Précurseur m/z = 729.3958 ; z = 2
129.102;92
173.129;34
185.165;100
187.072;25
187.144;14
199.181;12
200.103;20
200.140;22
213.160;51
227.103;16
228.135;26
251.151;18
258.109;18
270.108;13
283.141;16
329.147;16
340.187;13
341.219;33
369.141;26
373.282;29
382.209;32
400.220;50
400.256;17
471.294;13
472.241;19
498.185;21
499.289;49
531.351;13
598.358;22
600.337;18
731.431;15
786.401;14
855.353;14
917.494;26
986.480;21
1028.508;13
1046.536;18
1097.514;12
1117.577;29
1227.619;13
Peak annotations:
y3 +KLL 373.282
y5 +SA 531.351
y7 +AE 731.431
y9 +GE 917.494
y10 +E 1046.536
y11 +A 1117.577
b2 +IV 213.160
b3 +Q 341.219
y12-H2O 1227.619
a2 185.165
internal AEG 258.109
internal QAE 329.147
internal SAKL 400.256
Peptide matches:
* IVQAEGEAESAKLL	0.99
Elemental formula: C63H108N16O23
Theoretical neutral mass: 1456.7773 Da
Precursor mass error: -0.2 ppm
Matched intensity: 37%
Cleavages seen: 7 of 13
Residues the ladder does not order: I1-V2, G6-E7, A8-E9, S10-A11, K12-L14

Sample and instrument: Sampled organism(s): Caenorhabditis elegans. Recorded for this sample: strain: syp-4::ha(ie29); gfp::cosa-1(meIs8); genotype: HA-tagged SYP-4, GFP-tagged COSA-1; material: meiotic nuclei from germline; time: young adult (48 hours after L1); medium: peptone-enriched nematode growth medium with E. coli OP50; treatment: bait: anti-HA antibody (SYP-4::HA); extract: anti-HA immunoprecipitation, in-gel digestion. The protease here was chymotrypsin.